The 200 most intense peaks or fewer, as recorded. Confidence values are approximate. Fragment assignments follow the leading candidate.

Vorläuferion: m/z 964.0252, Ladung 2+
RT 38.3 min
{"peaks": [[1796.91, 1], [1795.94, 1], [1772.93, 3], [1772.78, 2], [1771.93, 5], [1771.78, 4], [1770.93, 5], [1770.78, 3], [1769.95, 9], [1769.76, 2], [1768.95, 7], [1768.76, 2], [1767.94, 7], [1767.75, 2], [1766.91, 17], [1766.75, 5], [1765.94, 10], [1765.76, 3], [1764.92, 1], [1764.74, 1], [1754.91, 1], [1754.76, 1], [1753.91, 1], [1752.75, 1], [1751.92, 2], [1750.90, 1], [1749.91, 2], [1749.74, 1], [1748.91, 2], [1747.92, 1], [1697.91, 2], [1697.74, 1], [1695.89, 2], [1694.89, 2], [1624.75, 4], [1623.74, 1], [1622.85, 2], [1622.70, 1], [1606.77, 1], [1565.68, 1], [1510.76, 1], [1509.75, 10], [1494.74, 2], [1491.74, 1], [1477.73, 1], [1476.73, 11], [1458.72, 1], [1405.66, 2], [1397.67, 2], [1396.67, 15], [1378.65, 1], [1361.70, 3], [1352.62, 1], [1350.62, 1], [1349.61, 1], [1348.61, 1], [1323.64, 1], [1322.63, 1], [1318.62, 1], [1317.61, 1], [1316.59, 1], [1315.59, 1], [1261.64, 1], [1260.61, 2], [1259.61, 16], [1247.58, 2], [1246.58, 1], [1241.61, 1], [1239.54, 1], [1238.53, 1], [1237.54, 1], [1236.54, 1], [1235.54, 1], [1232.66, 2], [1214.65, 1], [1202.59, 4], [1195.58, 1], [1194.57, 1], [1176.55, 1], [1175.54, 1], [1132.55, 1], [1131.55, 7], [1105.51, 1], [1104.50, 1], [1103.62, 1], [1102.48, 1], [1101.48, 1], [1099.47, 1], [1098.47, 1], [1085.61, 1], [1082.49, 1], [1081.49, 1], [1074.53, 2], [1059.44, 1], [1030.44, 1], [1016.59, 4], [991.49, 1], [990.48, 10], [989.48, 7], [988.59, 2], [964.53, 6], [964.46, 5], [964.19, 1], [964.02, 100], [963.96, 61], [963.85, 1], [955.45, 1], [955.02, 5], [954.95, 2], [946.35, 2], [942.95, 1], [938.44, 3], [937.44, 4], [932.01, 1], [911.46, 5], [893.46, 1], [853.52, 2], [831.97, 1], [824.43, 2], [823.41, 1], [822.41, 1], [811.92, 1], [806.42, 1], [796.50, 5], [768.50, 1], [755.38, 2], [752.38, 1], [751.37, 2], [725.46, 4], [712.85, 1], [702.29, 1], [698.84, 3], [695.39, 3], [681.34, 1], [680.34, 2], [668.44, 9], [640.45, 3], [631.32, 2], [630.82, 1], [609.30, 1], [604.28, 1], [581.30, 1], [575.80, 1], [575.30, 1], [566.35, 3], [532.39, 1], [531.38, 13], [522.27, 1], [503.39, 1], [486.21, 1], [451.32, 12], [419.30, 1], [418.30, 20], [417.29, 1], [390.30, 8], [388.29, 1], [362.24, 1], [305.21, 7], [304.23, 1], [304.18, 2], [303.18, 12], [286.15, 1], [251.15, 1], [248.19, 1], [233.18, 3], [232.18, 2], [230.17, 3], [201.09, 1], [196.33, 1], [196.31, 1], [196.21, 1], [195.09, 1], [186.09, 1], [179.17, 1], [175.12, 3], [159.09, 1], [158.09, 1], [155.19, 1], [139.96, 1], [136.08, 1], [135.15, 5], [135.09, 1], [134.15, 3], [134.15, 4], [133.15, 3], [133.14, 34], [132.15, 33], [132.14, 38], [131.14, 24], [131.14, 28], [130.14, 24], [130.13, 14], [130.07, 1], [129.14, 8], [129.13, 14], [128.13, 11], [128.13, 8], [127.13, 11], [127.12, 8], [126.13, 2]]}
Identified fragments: 451.32 = y1 +K(+304.21); 566.35 = y2 +D; 695.39 = y3 +E; 824.43 = y4 +E; 911.46 = y5 +S; 1074.53 = y6 +Y; 1131.55 = y7 +G; 1202.59 = y8 +A; 1259.61 = y9 +G; 1396.67 = y10 +H; 698.84 = y10²⁺; 1509.75 = y11 +I; 755.38 = y11²⁺; 418.30 = b1 +(+304.21)-I; 531.38 = b2 +I; 668.44 = b3 +H; 725.46 = b4 +G; 796.50 = b5 +A; 853.52 = b6 +G; 1016.59 = b7 +Y; 1103.62 = b8 +S; 1232.66 = b9 +E; 1361.70 = b10 +E; 1476.73 = b11 +D; 806.42 = y4-H2O; 893.46 = y5-H2O; 1378.65 = y10-H2O; 1491.74 = y11-H2O; 1085.61 = b8-H2O; 1214.65 = b9-H2O; 1458.72 = b11-H2O; 390.30 = a1; 503.39 = a2; 640.45 = a3; 768.50 = a5; 988.59 = a7; 955.02 = precursor-H2O²⁺; 964.02 = precursor²⁺; 186.09 = GAG internal; 195.09 = HG internal; 251.15 = IH internal; 136.08 = immonium Y; 305.21 = tag ion; 126.13 = tag reporter; 127.12 = tag reporter; 127.13 = tag reporter; 128.13 = tag reporter; 128.13 = tag reporter; 129.13 = tag reporter; 129.14 = tag reporter; 130.13 = tag reporter; 130.14 = tag reporter; 131.14 = tag reporter; 131.14 = tag reporter; 132.14 = tag reporter; 132.15 = tag reporter; 133.14 = tag reporter; 133.15 = tag reporter; 134.15 = tag reporter; 134.15 = tag reporter; 135.15 = tag reporter; 419.30 = b1 iso1; 532.39 = b2 iso1; 964.53 = precursor²⁺ iso1; 1132.55 = y7 iso1; 1260.61 = y9 iso1; 1397.67 = y10 iso1; 1477.73 = b11 iso1; 1510.76 = y11 iso1
Peptide: (+304.21)-IIHGAGYSEEDK(+304.21)
Estimated confidence: confident
Molecular formula: C73[13C]14H137N17[15N]4O27
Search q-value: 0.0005
Protein match: Guanine nucleotide-binding protein subunit alpha-11 (Gna11, P21278)
Residues: 61-72
Precursor neutral mass: 1926.036 Da
Order not shown by the fragments: none

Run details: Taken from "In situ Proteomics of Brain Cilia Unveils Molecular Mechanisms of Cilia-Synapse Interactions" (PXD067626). The sample originates from Mus musculus. The sample: extract: streptavidin-enriched biotinylated proteins; fraction: fraction 4. Digested with trypsin. For these spectra the fragmentation method was HCD.